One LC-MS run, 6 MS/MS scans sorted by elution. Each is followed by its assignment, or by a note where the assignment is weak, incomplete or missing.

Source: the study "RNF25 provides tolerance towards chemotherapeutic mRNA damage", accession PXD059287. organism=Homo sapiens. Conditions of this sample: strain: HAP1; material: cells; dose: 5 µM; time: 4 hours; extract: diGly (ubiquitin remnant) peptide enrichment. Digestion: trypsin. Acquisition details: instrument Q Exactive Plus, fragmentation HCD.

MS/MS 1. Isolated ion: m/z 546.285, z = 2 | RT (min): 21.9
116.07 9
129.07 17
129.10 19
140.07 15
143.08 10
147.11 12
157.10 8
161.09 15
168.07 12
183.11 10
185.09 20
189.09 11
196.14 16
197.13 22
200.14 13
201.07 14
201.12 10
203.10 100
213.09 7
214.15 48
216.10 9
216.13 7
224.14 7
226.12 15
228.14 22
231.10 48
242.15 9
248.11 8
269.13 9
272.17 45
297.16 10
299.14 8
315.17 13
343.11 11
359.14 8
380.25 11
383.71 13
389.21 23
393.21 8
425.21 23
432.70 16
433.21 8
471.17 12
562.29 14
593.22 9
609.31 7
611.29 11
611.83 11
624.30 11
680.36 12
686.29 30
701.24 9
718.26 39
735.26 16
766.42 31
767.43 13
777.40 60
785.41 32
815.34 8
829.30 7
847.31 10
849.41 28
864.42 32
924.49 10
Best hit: unknown

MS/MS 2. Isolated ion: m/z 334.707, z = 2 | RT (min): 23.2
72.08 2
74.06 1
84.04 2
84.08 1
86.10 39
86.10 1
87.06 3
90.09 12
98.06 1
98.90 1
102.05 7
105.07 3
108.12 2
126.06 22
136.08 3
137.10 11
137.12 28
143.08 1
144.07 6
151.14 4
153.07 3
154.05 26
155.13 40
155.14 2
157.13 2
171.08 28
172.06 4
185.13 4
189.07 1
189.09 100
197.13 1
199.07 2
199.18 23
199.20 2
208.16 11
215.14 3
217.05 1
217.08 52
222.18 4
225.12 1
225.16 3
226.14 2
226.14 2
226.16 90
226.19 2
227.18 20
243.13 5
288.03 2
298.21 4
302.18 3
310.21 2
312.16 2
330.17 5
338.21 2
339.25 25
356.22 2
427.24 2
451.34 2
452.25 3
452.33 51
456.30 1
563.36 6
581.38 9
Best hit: no confident match

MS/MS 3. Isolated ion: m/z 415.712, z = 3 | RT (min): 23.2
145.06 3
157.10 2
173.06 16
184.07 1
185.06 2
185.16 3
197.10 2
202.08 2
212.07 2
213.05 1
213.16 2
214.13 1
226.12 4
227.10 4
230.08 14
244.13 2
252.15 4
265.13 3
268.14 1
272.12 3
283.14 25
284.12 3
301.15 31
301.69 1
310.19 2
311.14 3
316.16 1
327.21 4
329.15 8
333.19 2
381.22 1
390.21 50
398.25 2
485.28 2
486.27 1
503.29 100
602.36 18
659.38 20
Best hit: no confident match

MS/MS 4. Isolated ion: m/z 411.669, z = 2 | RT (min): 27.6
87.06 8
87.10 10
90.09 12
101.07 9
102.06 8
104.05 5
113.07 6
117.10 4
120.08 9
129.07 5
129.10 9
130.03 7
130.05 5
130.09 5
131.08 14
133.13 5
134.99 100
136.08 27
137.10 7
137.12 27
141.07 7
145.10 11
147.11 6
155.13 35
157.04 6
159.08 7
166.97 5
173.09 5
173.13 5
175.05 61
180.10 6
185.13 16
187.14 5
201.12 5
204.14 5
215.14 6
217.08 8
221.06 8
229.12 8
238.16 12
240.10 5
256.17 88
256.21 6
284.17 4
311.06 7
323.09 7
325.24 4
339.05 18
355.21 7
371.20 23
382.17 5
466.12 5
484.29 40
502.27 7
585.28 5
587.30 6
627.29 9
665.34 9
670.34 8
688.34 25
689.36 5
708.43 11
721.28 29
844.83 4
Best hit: ESSSC[+125.0477]GK
Confidence: speculative
Interpreted peaks: 129.10 y1-H2O | 102.06 a1 | 217.08 b2 | 147.11 y1 | 204.14 y2 | 130.09 y1-NH3

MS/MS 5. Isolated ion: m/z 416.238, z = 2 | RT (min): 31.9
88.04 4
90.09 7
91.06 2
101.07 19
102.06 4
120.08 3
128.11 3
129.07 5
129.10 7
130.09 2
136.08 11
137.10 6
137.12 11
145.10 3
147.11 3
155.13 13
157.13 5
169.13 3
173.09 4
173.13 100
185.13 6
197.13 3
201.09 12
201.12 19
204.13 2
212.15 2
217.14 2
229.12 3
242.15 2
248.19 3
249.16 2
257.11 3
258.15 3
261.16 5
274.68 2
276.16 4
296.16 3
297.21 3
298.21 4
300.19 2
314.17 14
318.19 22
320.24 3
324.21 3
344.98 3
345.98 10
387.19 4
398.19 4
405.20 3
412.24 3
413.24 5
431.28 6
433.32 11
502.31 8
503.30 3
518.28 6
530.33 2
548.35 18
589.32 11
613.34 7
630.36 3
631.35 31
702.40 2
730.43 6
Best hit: GALALEEK with an M+1 precursor
Confidence: good
Interpreted peaks: 101.07 a2 | 589.32 y5 | 129.10 y1-H2O | 518.28 y4 | 129.07 b2 | 276.16 y2 | 102.06 Imm-E | 387.19 y3-H2O | 147.11 y1 | 258.15 y2-H2O | 405.20 y3 | 130.09 y1-NH3 | 702.40 y6 | 242.15 b3

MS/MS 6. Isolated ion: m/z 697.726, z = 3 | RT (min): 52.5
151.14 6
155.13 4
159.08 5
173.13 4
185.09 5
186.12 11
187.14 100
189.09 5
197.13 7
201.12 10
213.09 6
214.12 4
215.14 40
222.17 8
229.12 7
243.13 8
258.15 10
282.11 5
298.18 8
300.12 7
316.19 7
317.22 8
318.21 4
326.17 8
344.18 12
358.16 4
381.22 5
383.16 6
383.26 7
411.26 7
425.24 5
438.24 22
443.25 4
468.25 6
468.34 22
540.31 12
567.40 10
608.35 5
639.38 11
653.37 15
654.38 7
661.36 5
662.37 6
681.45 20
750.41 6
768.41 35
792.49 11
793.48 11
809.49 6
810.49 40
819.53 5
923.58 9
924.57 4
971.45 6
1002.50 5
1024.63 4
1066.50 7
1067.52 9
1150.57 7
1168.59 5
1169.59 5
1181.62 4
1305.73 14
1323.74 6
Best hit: no peptide assigned